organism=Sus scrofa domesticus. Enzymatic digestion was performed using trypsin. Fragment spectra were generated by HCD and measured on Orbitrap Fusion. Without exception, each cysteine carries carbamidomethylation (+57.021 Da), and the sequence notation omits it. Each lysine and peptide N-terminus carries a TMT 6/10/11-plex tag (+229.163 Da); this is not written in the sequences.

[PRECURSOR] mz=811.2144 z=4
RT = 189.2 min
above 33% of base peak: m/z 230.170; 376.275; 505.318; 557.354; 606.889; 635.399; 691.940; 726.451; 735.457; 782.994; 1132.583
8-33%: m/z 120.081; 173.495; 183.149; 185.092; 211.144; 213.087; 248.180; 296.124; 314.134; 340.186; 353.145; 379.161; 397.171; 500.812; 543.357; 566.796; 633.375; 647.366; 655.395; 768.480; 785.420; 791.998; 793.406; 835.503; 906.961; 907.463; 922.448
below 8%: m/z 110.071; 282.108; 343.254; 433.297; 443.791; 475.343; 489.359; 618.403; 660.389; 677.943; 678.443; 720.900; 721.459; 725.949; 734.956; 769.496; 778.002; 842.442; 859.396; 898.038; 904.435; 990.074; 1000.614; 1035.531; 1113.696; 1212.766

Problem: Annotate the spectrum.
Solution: 183.149 (int(LP-28)), 185.092 (int(PD-28)), 211.144 (int(LP)), 213.087 (int(PD)), 230.170 (whole tag), 296.124 (int(PDT-18)), 314.134 (int(PDT)), 340.186 (int(PIE)), 376.275 (y1), 443.791 (b4^2), 500.812 (b5^2), 505.318 (y2), 557.354 (b6^2), 566.796 (y7^2), 606.889 (b7^2), 633.375 (y3), 635.399 (b8^2), 691.940 (b9^2), 726.451 (b10-18^2), 735.457 (b10^2), 782.994 (b11-18^2), 791.998 (b11^2), 793.406 (y4), 898.038 (b13^2), 904.435 (y5-18), 922.448 (y5), 990.074 (b15-18^2), 1000.614 (b5), 1035.531 (y6), 1113.696 (b6), 1132.583 (y7), 1212.766 (b7)

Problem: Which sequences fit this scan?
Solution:
* VKAENIVGLSLPDTTIPIECQEK, 99%